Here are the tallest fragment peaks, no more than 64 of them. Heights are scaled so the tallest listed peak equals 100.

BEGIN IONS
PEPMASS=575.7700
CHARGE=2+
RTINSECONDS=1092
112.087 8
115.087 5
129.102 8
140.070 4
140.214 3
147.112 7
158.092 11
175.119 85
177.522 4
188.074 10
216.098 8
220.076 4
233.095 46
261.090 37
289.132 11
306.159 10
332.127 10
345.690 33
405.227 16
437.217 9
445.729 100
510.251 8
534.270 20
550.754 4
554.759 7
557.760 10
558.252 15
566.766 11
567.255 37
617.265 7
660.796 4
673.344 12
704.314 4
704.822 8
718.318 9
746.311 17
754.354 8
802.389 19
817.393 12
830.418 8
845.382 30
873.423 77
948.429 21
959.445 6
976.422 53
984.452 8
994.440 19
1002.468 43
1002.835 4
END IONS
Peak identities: {"y1 +R": 175.119, "y2 +M": 306.159, "y3 +V": 405.227, "y4 +E": 534.270, "y5²⁺ +R": 345.690, "y7²⁺ +AE": 445.729, "y8²⁺ +E": 510.251, "b2 +ME": 261.090, "b3 +A": 332.127, "b5 +ER": 617.265, "b6 +E": 746.311, "b7 +V": 845.382, "b8 +M": 976.422, "y1-NH3": 158.092, "y2-NH3": 289.132, "y5-NH3": 673.344, "y6-NH3": 802.389, "y7-NH3": 873.423, "y7-NH3²⁺": 437.217, "y8-NH3": 1002.468, "a2": 233.095, "a6": 718.318, "a8": 948.429, "precursor-H2O²⁺": 566.766, "precursor-NH3²⁺": 567.255, "immonium R-NH3": 112.087}
Best match: MEAEREVMR
Probability correct: 99%
Lower-ranked matches: none in contention
Calculated monoisotopic mass: 1149.5271 Da
Error: -1.4 ppm
Share of listed intensity explained: 81%
Protein: Complexin-1 (Cplx1, P63040)
Position in protein: 55-63
Species: Mus musculus
Neutral mass: 1149.525 Da
Order not shown by the fragments: none

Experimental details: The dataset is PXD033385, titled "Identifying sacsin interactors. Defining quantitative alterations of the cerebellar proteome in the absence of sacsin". Species listed for the study: Homo sapiens and Mus musculus. Sample details: strain: C57BL/6; material: cerebellum; genotype: wild type; extract: whole tissue lysate (8 M urea); method: Orbitrap Exploris 480. The protease here was trypsin. The data were collected using HCD fragmentation.